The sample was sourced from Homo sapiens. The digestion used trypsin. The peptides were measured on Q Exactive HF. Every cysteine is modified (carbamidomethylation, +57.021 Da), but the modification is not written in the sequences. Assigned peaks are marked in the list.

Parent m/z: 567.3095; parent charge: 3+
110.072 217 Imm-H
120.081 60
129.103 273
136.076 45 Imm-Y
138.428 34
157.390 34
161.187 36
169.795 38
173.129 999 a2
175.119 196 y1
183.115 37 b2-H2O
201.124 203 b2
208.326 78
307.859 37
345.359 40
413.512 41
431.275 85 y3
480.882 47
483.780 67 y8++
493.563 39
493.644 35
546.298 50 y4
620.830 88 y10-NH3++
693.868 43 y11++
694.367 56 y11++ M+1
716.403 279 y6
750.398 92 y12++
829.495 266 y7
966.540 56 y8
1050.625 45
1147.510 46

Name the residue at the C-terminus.
R (arginine).

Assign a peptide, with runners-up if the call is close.
SLLEQYHLGLDQKR [confident]

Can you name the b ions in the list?
b2.

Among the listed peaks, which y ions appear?
y1, y3, y4, y6, y7, y8, y11 and y12.